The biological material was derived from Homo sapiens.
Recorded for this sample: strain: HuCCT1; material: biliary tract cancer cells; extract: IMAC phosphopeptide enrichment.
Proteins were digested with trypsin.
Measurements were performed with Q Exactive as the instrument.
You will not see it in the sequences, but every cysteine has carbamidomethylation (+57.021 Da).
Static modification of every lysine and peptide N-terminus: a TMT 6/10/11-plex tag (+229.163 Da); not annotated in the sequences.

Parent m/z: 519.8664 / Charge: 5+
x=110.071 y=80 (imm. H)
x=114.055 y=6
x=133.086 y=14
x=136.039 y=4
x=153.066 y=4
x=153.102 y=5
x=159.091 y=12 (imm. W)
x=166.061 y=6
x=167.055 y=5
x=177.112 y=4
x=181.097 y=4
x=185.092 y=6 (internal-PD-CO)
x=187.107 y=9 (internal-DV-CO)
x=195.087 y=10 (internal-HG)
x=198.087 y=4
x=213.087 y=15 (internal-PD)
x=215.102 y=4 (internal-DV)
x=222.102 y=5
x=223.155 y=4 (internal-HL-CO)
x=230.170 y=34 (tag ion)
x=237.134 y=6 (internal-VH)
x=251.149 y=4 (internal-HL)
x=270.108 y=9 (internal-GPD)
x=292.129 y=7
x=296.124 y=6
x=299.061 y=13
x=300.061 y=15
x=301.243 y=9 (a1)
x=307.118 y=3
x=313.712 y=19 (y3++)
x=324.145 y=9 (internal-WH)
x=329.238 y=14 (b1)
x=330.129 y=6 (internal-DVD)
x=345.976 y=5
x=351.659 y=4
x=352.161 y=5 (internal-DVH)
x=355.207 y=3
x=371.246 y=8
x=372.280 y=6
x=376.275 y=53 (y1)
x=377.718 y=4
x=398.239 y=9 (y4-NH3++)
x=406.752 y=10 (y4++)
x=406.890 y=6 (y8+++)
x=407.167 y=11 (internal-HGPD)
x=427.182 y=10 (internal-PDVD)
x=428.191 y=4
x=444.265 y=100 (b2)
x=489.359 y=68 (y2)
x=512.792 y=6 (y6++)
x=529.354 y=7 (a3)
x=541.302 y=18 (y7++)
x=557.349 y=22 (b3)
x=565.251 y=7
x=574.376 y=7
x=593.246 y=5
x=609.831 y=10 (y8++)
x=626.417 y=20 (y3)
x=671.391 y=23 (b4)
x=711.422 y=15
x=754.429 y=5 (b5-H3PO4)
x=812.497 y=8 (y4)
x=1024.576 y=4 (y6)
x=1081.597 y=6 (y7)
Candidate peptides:
1. VDINT[Phospho]PDVDVHGPDWHLK (prob. 0.99)
Chemical formula: C108[13C]8H178N27[15N]2O36P
Theoretical neutral mass: 2594.2936 Da
Explained intensity: 79%
Backbone bonds with an ion: 11 of 17
Protein: Neuroblast differentiation-associated protein AHNAK (AHNAK, Q09666)
Position in protein: 4762-4779